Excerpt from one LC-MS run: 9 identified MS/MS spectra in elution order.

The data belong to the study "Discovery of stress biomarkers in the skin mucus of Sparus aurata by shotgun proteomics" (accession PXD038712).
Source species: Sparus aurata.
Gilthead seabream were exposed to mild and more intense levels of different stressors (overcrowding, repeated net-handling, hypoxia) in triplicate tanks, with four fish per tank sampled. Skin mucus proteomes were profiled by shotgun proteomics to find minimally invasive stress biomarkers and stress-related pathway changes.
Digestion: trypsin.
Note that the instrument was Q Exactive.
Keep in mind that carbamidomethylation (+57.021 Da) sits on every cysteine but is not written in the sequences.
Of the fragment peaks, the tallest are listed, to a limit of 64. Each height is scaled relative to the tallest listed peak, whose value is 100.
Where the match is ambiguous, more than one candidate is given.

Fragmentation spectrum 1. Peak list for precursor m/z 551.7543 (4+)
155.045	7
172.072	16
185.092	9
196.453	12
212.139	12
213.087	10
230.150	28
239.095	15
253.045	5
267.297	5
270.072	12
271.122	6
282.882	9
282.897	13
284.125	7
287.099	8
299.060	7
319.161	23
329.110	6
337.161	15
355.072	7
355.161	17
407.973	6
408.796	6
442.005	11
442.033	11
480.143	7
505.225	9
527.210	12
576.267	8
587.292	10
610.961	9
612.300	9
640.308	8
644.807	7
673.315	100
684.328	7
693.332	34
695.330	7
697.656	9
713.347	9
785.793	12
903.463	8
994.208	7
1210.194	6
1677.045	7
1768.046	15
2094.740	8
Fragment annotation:
  319.161 y3 +GDK
  505.225 y5 +AD
  576.267 y6 +A
  673.315 y7 +P
  337.161 y7^2
  587.292 y12^2
  644.807 y13^2 +D
  693.332 y14^2 +P
  610.961 y18^3
  172.072 b2 +NG
  287.099 b3 +D
  684.328 y14-H2O^2
  155.045 b2-NH3
  270.072 b3-NH3
  185.092 internal PD-CO
  212.139 internal TK-H2O
  213.087 internal PD
  230.150 internal TK
  284.125 internal PDA
  355.161 internal PDAA
  527.210 internal PAADGD
Peptide: NGDSSETKPDAAETKPAADGDK (0.90)
Elemental formula: C88H142N26O40
Calculated mass: 2202.9877 Da
Error: +0.2 ppm
Bond coverage: 10 of 21
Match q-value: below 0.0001

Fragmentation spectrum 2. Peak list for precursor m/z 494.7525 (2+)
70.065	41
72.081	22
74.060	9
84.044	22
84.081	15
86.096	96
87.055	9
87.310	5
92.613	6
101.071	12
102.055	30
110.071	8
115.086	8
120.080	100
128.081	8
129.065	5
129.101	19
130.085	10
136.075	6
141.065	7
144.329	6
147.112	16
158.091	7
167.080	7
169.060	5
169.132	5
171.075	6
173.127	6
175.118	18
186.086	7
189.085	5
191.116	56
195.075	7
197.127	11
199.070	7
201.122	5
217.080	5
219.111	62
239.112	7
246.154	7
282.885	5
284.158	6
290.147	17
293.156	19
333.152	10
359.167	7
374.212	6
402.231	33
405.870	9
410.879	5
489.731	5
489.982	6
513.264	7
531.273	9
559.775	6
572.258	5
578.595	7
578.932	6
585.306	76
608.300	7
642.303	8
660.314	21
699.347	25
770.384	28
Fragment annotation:
  175.118 y1 +R
  246.154 y2 +A
  374.212 y3 +Q
  585.306 y5 +PN
  293.156 y5^2
  699.347 y6 +N
  770.384 y7 +A
  219.111 b2 +FA
  290.147 b3 +A
  158.091 y1-NH3
  191.116 a2
  186.086 internal AN
  70.065 imm P
  84.044 imm Q-NH3
  87.055 imm N
  101.071 imm Q
  120.080 imm F
Peptide: FAANPNQAR (0.99)
Elemental formula: C42H65N15O13
Calculated mass: 987.4886 Da
Error: +1.8 ppm
Bond coverage: 6 of 8
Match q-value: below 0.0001

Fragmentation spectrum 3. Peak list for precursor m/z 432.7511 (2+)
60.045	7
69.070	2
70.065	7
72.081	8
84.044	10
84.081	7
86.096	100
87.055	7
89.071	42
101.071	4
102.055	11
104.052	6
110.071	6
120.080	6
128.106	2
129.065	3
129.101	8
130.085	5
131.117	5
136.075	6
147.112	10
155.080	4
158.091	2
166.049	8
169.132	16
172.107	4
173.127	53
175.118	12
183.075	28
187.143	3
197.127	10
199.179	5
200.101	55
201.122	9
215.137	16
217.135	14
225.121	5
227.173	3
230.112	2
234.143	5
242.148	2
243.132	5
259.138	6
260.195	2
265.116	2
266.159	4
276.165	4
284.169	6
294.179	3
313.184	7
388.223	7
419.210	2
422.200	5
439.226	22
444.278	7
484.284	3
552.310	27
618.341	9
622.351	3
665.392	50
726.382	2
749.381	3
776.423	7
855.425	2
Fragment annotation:
  175.118 y1 +R
  276.165 y2 +T
  439.226 y3 +Y
  552.310 y4 +I
  665.392 y5 +L
  200.101 b2 +AQ
  313.184 b3 +L
  158.091 y1-NH3
  259.138 y2-NH3
  422.200 y3-NH3
  776.423 y6-NH3
  388.223 y6-H2O^2
  183.075 b2-NH3
  172.107 a2
  199.179 internal LI-CO
  227.173 internal LI
  242.148 internal QL
  265.116 internal YT
  84.044 imm Q-NH3
  86.096 imm L/I
  101.071 imm Q
  136.075 imm Y
Peptide: AQLIYTR (0.85) / other (0.15)
Elemental formula: C39H65N11O11
Calculated mass: 863.4865 Da
Error: +1.3 ppm
Bond coverage: 5 of 6

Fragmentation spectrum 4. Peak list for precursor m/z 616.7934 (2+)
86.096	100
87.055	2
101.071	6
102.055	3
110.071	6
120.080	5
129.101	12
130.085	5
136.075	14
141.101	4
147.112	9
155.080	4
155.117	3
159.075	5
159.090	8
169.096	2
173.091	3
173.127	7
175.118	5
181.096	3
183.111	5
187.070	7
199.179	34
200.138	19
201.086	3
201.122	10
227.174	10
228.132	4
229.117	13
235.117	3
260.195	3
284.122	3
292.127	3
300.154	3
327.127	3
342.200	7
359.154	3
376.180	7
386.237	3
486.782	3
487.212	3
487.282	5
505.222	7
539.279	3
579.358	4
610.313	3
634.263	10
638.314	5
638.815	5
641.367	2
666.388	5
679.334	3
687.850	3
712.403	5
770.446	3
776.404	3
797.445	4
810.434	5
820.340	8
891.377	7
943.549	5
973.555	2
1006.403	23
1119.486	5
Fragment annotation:
  147.112 y1 +K
  376.180 y3 +ND
  505.222 y4 +E
  634.263 y5 +E
  820.340 y6 +W
  891.377 y7 +A
  1006.403 y8 +D
  1119.486 y9 +L
  227.174 b2 +IL
  342.200 b3 +D
  129.101 y1-H2O
  130.085 y1-NH3
  359.154 y3-NH3
  487.212 y4-H2O
  199.179 a2
  159.075 internal DA-CO
  187.070 internal DA
  201.122 internal LD-CO
  229.117 internal LD
  300.154 internal LDA
  86.096 imm L/I
  87.055 imm N
  102.055 imm E
  159.090 imm W
Peptide: ILDAWEENDK (0.99)
Elemental formula: C54H81N13O20
Calculated mass: 1231.5721 Da
Error: +0.1 ppm
Bond coverage: 8 of 9
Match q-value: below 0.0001

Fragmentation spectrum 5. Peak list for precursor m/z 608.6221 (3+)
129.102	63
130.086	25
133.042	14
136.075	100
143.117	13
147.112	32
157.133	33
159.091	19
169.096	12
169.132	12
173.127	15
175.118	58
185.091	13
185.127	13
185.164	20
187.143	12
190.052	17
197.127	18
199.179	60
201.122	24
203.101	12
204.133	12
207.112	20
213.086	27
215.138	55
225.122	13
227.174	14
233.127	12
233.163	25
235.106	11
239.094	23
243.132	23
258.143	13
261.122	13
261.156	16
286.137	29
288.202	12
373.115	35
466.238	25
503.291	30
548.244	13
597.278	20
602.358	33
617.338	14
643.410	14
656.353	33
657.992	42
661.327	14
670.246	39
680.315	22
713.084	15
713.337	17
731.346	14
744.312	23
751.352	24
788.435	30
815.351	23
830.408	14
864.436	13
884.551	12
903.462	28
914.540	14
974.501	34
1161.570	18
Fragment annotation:
  175.118 y1 +R
  466.238 y3 +YQ
  597.278 y4 +M
  744.312 y5 +M[+15.9949]
  815.351 y6 +A
  227.174 b2 +LI
  680.315 y5-CH4SO
  751.352 y6-CH4SO
  864.436 y7-CH4SO
  1161.570 y10-CH4SO
  199.179 a2
  373.115 internal PDC
  670.246 internal PDCPAE
  133.042 imm C(cam)
  136.075 imm Y
Peptide: LIPDCPAELAM[+15.9949]MYQR (0.85) / other (0.15)
Elemental formula: C78H126N20O24S3
Calculated mass: 1822.8416 Da
Error: +1.6 ppm
Bond coverage: 6 of 14
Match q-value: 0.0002
Probable second peptide in the scan: ELADWVTNLR/2 at m/z 608.82, with b2 243.132, y2 288.202, y4 503.291, y5 602.358, y6 788.435, y7 903.462, y8 974.501

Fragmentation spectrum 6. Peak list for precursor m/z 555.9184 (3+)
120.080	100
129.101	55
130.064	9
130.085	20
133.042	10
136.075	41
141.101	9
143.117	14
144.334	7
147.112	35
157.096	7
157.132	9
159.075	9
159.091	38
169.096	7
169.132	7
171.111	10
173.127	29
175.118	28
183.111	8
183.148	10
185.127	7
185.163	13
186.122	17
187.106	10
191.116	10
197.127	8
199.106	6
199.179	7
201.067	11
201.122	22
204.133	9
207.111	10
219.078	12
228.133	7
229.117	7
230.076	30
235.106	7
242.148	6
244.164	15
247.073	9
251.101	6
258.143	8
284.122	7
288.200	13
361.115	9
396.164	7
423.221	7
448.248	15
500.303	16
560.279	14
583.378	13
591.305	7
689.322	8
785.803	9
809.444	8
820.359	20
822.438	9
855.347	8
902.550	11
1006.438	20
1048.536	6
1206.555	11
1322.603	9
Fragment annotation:
  147.112 y1 +K
  423.221 y3 +FE
  560.279 y4 +H
  689.322 y5 +E
  820.359 y6 +M
  1006.438 y7 +W
  1206.555 y9 +SL
  247.073 b2 +MD
  361.115 b3 +N
  129.101 y1-H2O
  130.085 y1-NH3
  258.143 y2-H2O
  219.078 a2
  120.080 imm F
  159.091 imm W
Peptide: MDNVSLWMEHFEK (0.99)
Elemental formula: C74H108N18O22S2
Calculated mass: 1664.7327 Da
Error: +0.4 ppm
Bond coverage: 9 of 12
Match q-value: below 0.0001

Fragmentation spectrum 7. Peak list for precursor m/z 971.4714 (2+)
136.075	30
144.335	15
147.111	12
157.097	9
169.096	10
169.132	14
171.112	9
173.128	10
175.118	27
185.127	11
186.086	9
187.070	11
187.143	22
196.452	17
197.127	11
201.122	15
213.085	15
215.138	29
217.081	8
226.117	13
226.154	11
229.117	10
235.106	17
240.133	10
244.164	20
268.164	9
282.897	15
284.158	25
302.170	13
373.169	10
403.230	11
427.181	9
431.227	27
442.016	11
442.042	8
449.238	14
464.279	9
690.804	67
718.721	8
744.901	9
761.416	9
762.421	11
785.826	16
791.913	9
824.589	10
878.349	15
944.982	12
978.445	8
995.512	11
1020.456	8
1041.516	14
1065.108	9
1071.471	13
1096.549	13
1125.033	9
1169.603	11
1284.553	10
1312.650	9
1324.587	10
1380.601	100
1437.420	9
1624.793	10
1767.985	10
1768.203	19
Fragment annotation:
  175.118 y1 +R
  1071.471 y9
  1380.601 y12 +PPD
  690.804 y12^2
  215.138 b2 +TI
  302.170 b3 +S
  449.238 b4 +F
  197.127 b2-H2O
  284.158 b3-H2O
  431.227 b4-H2O
  187.143 a2
  136.075 imm Y
Peptide: TISFIPPDGESELMSYR (0.90)
Elemental formula: C86H132N20O29S
Calculated mass: 1940.9190 Da
Error: +4.8 ppm
Bond coverage: 6 of 16
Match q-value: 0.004

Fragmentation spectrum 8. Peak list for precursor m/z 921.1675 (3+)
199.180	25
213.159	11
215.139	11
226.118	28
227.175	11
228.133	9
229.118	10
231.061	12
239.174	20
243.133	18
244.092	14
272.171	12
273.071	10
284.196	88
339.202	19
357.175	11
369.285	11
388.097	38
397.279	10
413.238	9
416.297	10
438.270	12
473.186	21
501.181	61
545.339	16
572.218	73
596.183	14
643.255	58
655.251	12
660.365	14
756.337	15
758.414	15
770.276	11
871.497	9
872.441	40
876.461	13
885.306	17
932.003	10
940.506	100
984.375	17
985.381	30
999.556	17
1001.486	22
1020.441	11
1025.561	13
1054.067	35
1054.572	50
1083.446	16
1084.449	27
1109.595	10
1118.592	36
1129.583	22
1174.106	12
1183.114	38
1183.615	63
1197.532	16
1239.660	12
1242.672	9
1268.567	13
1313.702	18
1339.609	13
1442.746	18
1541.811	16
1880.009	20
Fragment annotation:
  416.297 y3 +LRK
  545.339 y4 +E
  660.365 y5 +D
  872.441 y7 +PD
  1001.486 y8 +E
  1129.583 y9 +K
  1242.672 y10 +L
  1313.702 y11 +A
  1442.746 y12 +E
  1541.811 y13 +V
  1880.009 y16 +PQL
  940.506 y16^2
  1025.561 y18^2 +GI
  1054.067 y19^2 +G
  1118.592 y20^2 +E
  1183.114 y21^2 +E
  1239.660 y22^2 +I
  284.196 b3 +VAL
  397.279 b4 +I
  932.003 y16-NH3^2
  1109.595 y20-H2O^2
  1174.106 y21-H2O^2
  369.285 a4
  228.133 internal GGI
  244.092 internal EGG
  339.202 internal IPQ
  357.175 internal EGGI
  413.238 internal LVEA
  438.270 internal PQLV
  473.186 internal DDEL
  1054.572 y19^2 isotope
  1183.615 y21^2 isotope
Peptide: VALIEEGGIPQLVEALKEPDDELRK (0.99)
Elemental formula: C122H205N31O41
Calculated mass: 2760.4909 Da
Error: -3.7 ppm
Bond coverage: 16 of 24
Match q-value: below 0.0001

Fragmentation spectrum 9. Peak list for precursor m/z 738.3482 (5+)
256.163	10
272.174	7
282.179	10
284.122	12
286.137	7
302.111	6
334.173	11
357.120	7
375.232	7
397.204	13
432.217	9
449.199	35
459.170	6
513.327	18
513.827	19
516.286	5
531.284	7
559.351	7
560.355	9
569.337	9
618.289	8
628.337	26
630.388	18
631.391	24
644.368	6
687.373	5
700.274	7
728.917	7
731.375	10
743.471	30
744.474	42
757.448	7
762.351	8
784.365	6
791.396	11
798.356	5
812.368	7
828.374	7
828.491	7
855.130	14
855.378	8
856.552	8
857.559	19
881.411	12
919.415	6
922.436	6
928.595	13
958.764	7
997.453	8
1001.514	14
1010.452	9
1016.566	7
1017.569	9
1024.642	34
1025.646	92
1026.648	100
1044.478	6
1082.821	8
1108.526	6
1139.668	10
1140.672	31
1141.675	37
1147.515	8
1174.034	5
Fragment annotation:
  397.204 y3 +SYK
  881.411 y8
  1010.452 y9 +E
  1147.515 y10 +H
  919.415 y16^2
  997.453 y18^2 +GV
  828.374 y23^3
  958.764 y26^3 +DYL
  1044.478 y29^3 +SGL
  1082.821 y30^3 +D
  256.163 b3 +AAL
Peptide: AALWDSGLDYLHGTGHGVGCFLNVHEGPCGISYK (0.90)
Elemental formula: C164H239N45O49S2
Calculated mass: 3686.7035 Da
Error: +0.3 ppm
Bond coverage: 11 of 33
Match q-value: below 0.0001
Probable second peptide in the scan: YGIDPAIIAAIISR/2 at m/z 736.93, with b3 334.173, y3 375.232, b4 449.199, y5 559.351, y6 630.388, y7 743.471, y8 856.552, y10 1024.642, y11 1139.668